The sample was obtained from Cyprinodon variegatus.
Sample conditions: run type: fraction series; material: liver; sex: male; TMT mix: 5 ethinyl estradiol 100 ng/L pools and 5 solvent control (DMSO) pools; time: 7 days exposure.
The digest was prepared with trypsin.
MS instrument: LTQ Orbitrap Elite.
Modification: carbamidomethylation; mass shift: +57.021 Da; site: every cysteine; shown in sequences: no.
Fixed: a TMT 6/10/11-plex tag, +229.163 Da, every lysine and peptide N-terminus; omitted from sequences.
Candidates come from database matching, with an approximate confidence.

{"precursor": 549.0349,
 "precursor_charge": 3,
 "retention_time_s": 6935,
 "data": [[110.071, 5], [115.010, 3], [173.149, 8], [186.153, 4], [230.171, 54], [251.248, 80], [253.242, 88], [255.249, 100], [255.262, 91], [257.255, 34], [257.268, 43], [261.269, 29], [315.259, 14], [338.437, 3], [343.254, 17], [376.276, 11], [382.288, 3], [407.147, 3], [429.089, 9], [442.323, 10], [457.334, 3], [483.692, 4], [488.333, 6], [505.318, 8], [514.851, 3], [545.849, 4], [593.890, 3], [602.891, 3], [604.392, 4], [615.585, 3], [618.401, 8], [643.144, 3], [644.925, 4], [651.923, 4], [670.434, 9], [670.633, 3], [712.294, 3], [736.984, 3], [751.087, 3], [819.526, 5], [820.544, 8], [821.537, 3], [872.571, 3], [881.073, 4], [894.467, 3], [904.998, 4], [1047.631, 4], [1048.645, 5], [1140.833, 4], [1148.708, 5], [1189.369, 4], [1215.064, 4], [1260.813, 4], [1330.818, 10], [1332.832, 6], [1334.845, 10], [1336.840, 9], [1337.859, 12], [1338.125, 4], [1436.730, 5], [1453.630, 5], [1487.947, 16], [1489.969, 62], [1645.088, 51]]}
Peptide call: LVLDKLEK - 90%
Modified residues: only the fixed ones; Backbone bonds with an ion: 7 of 7; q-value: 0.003; Observed mass: 1644.083 Da; Stretches of unproven order: none
Peak identities: y1 +K at 376.276; y2 +E at 505.318; y3 +L at 618.401; y4^2 +K at 488.333; y5^2 +D at 545.849; y7^2 +VL at 651.923; b1 +L at 343.254; b2 +V at 442.323; b4 +LD at 670.434; a1 at 315.259; precursor at 1645.088; intact tag at 230.171